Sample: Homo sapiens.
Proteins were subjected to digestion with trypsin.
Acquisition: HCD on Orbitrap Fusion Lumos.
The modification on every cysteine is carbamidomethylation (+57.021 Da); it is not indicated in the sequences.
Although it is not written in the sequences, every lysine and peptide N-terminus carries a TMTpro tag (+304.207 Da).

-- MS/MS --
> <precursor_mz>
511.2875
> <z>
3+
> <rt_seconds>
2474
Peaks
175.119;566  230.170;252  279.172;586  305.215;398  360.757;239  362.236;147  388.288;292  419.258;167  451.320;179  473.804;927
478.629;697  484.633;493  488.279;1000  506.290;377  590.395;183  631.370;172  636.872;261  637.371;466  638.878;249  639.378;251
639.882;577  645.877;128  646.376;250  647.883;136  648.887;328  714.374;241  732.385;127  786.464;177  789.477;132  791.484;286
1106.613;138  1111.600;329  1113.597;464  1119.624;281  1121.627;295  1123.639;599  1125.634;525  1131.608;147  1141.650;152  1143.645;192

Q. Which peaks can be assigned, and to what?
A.
175.119  y1
360.757  y3++
473.804  y5++
1113.597  y6
362.236  b1
419.258  b2
590.395  y2-NH3
488.279  b3-H3PO4
714.374  b5-H3PO4
478.629  parent-H3PO4+++
305.215  cleaved tag

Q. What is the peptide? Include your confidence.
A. GGS[Phospho]PEIKR
Confidence in the match: 0.99